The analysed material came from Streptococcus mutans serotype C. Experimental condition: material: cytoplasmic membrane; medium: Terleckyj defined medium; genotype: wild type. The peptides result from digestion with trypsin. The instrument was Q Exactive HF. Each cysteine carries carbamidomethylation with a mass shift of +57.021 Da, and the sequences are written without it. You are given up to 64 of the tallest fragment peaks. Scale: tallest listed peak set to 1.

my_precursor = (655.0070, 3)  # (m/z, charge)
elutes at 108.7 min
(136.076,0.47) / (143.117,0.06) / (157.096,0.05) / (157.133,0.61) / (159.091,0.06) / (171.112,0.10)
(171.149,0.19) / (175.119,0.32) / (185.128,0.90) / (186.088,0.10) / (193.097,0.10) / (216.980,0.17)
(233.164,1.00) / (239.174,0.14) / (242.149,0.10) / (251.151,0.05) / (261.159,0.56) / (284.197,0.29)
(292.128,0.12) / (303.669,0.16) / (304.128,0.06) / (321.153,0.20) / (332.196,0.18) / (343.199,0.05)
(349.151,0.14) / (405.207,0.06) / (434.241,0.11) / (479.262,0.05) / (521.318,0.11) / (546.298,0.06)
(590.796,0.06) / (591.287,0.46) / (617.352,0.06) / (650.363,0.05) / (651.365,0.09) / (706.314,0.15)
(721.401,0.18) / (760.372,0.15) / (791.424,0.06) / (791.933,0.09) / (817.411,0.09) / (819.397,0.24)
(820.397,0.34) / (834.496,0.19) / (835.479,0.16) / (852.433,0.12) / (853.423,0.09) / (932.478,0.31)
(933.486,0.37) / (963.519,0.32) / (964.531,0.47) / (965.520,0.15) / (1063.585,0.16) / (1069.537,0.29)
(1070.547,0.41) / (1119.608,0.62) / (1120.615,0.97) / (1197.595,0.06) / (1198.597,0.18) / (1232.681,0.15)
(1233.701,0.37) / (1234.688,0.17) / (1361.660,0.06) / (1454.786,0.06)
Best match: FLALGTYQHLLDWTER (very high, 99%)
Modifications: none | Precursor mass error: -0.4 ppm | Bonds covered: 10 of 15 | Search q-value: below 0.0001 | Source protein: Uncharacterized GST-like protein SMU_1296 (SMU_1296, Q8DTN7) | Position in protein: 229-244 | Precursor neutral mass: 1961.999 Da
Interpreted peaks:
(136.076,0.47) (imm. Y) / (143.117,0.06) (?) / (157.096,0.05) (?) / (157.133,0.61) (?) / (159.091,0.06) (imm. W) / (171.112,0.10) (?)
(171.149,0.19) (?) / (175.119,0.32) (y1) / (185.128,0.90) (?) / (186.088,0.10) (?) / (193.097,0.10) (?) / (216.980,0.17) (?)
(233.164,1.00) (a2) / (239.174,0.14) (?) / (242.149,0.10) (internal ALG) / (251.151,0.05) (?) / (261.159,0.56) (b2) / (284.197,0.29) (?)
(292.128,0.12) (?) / (303.669,0.16) (?) / (304.128,0.06) (?) / (321.153,0.20) (?) / (332.196,0.18) (b3) / (343.199,0.05) (internal ALGT)
(349.151,0.14) (?) / (405.207,0.06) (y3) / (434.241,0.11) (?) / (479.262,0.05) (internal HLLD) / (521.318,0.11) (?) / (546.298,0.06) (?)
(590.796,0.06) (?) / (591.287,0.46) (y4) / (617.352,0.06) (?) / (650.363,0.05) (?) / (651.365,0.09) (?) / (706.314,0.15) (y5)
(721.401,0.18) (?) / (760.372,0.15) (?) / (791.424,0.06) (?) / (791.933,0.09) (?) / (817.411,0.09) (?) / (819.397,0.24) (y6)
(820.397,0.34) (?) / (834.496,0.19) (?) / (835.479,0.16) (?) / (852.433,0.12) (?) / (853.423,0.09) (?) / (932.478,0.31) (y7)
(933.486,0.37) (?) / (963.519,0.32) (?) / (964.531,0.47) (?) / (965.520,0.15) (?) / (1063.585,0.16) (?) / (1069.537,0.29) (y8)
(1070.547,0.41) (?) / (1119.608,0.62) (?) / (1120.615,0.97) (?) / (1197.595,0.06) (y9) / (1198.597,0.18) (?) / (1232.681,0.15) (?)
(1233.701,0.37) (?) / (1234.688,0.17) (?) / (1361.660,0.06) (?) / (1454.786,0.06) (?)
Probable co-eluting peptide: IAVVGAGYIGVELAEAFKR, 3+, precursor 655.04. Ions: 185.13: b2, 284.20: b3, 521.32: y4, 650.36: y5, 721.40: y6, 963.52: y8, 1119.61: y10